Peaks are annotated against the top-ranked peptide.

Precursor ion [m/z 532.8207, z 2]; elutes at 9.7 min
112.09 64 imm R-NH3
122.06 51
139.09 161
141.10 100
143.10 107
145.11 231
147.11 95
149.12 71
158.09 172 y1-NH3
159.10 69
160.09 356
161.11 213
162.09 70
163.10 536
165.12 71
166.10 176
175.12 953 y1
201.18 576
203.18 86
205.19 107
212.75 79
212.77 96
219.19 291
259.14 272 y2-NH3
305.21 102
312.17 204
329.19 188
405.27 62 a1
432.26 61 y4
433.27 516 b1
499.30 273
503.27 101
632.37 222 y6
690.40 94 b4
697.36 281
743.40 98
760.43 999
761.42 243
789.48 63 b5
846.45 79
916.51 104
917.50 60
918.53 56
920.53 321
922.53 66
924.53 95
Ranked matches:
- [iTRAQ8plex]-QVTGVTR: high
Modified residues: an iTRAQ 8-plex tag on the N-terminus
Chemical formula: C38[13C]7H81N14[15N]O14
Cleavages seen: 5 of 6
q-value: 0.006
Source protein: Nascent polypeptide associated complex subunit alpha (A0A3Q1EDE0)
Precursor neutral mass: 1063.627 Da

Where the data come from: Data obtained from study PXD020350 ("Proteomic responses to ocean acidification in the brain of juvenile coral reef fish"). Sampled organism(s): Acanthochromis polyacanthus. Conditions of this sample: material: whole brain; time: juvenile, 5 weeks old; extract: protein, tryptic peptides, SCX fractionated; mixed channels: control and elevated CO2 (short-term, long-term, inter-generational) for sensitive and tolerant parental phenotypes. Digest: trypsin. Which instrument? Q Exactive HF.